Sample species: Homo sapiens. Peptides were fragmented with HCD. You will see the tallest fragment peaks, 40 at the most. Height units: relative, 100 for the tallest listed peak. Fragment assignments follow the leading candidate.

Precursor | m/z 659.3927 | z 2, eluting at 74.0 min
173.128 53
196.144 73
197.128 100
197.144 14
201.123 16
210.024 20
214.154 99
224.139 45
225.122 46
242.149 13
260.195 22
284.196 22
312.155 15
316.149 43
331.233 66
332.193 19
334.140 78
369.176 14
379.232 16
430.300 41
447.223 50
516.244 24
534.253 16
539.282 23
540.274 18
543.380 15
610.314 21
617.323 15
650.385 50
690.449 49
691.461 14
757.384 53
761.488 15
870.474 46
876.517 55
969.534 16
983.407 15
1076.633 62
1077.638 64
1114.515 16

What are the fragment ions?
{"y2": 260.195, "y3": 331.233, "y4": 430.300, "y5": 543.380, "y6": 690.449, "y7": 761.488, "y8": 876.517, "y10": 1076.633, "b2": 242.149, "b2-H2O": 224.139, "b2-NH3": 225.122, "b3-NH3": 312.155, "b5-H2O": 539.282, "b6-H2O": 610.314, "b7-H2O": 757.384, "b8-H2O": 870.474, "b9-H2O": 969.534, "a2": 214.154, "parent-H2O²⁺": 650.385, "internal LS-CO": 173.128, "internal LS": 201.123, "internal LVA": 284.196, "internal SLD": 316.149, "internal AFL": 332.193, "internal DAF": 334.140, "internal LDAF": 447.223, "y10+i": 1077.638}

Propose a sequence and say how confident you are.
* QLSLDAFLVALK | 99%